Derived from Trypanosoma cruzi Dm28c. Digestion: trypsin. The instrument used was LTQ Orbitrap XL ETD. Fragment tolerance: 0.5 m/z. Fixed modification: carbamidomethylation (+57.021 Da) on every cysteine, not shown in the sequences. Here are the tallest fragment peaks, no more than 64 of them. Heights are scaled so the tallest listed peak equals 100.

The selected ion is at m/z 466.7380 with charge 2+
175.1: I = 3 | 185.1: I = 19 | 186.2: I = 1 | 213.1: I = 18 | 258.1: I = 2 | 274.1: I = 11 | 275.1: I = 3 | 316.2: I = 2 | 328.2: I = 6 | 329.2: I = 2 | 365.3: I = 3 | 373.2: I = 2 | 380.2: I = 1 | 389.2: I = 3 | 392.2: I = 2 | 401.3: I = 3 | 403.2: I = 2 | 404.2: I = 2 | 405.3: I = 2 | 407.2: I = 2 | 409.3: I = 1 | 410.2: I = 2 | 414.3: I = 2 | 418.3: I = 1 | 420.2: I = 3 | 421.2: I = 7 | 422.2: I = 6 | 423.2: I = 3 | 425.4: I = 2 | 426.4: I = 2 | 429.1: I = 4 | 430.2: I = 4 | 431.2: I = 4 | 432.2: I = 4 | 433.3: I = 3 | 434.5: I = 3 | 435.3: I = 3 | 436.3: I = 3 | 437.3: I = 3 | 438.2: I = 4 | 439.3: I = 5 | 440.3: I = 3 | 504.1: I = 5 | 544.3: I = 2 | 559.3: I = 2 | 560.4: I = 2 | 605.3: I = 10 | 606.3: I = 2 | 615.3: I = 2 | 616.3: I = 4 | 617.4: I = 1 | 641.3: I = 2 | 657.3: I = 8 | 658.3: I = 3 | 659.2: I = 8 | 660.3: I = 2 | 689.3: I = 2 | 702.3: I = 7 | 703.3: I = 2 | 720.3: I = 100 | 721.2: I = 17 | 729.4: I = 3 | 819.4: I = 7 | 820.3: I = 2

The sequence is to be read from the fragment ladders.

The precursor at m/z 466.7380 with charge 2+ has a neutral mass of 931.461 Da.

y series (read from the C-terminus; start 19.018, water plus a proton):
y1 175.1: +156.1 = R
y2 274.1: +99.0 = V
y3 389.2: +115.1 = D
y4 504.1: +114.9 = D
y5 605.3: +101.2 = T
y6 720.3: +115.0 = D
y7 819.4: +99.1 = V
End of the y ladder to MH+: 113.1 = L/I

In the b series, reading runs from the N-terminus and begins at a proton (1.007):
b2 213.1: +212.1 = a gap that could be D + P, or L/I + V
b3 328.2: +115.1 = D
b(n) 659.2: +331.0 = a gap of unknown composition
The whole peptide (MH+ - H2O) lies 255.3 above the last b ion, matching a gap that could be R + V

The matched sequence, IVDTDDVR, has a theoretical mass of 931.461 Da. The ladders do not distinguish L from I.

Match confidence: 99%
Interpreted peaks: {"720.3": "y6", "185.1": "a2", "213.1": "b2", "721.2": "y6 isotope", "274.1": "y2", "605.3": "y5", "659.2": "b6", "702.3": "y6-H2O", "819.4": "y7", "328.2": "b3", "504.1": "y4", "175.1": "y1", "389.2": "y3", "606.3": "y5 isotope", "660.3": "b6 isotope", "820.3": "y7 isotope"}